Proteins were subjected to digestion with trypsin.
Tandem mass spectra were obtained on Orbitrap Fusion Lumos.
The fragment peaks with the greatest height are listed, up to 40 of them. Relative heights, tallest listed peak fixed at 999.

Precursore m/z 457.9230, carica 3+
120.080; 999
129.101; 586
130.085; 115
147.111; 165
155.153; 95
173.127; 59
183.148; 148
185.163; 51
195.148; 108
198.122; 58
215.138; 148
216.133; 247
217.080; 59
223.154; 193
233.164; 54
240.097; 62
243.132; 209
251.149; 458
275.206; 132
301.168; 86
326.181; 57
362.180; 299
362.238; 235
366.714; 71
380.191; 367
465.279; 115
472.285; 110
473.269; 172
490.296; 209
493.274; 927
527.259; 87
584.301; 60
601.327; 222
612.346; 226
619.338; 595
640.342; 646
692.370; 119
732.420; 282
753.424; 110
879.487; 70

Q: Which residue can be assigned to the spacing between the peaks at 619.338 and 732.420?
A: Spacing 113.082 -> leucine or isoleucine (L/I), residue mass 113.084.

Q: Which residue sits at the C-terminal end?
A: K, that is, lysine.

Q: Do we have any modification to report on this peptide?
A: No modification to report.

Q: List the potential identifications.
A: HLELFLEQSKK
Estimated probability: 0.99
Alternatives: none found

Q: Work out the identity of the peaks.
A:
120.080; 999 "Imm-F"
129.101; 586 "y(1)-H2O"
130.085; 115 "y(1)-NH3"
147.111; 165 "y(1)"
155.153; 95 "unassigned"
173.127; 59 "unassigned"
183.148; 148 "unassigned"
185.163; 51 "unassigned"
195.148; 108 "unassigned"
198.122; 58 "internal-SK-H2O"
215.138; 148 "internal-LE-CO"
216.133; 247 "internal-SK"
217.080; 59 "unassigned"
223.154; 193 "a(2)"
233.164; 54 "unassigned"
240.097; 62 "unassigned"
243.132; 209 "internal-LE"
251.149; 458 "b(2)"
275.206; 132 "y(2)"
301.168; 86 "y(5)-H2O 2+"
326.181; 57 "unassigned"
362.180; 299 "b(3)-H2O"
362.238; 235 "y(3)"
366.714; 71 "y(6) 2+"
380.191; 367 "b(3)"
465.279; 115 "a(4)"
472.285; 110 "y(4)-H2O"
473.269; 172 "y(4)-NH3"
490.296; 209 "y(4)"
493.274; 927 "b(4)"
527.259; 87 "unassigned"
584.301; 60 "unassigned"
601.327; 222 "y(5)-H2O"
612.346; 226 "a(5)"
619.338; 595 "y(5)"
640.342; 646 "b(5)"
692.370; 119 "unassigned"
732.420; 282 "y(6)"
753.424; 110 "b(6)"
879.487; 70 "y(7)"

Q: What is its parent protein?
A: DNA mimic protein DMP19 C-terminal domain-containing protein (Fjoh_0850, A5FLN4), residues 93 to 103.

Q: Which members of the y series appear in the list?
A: y1, y2, y3, y4, y5, y6 and y7.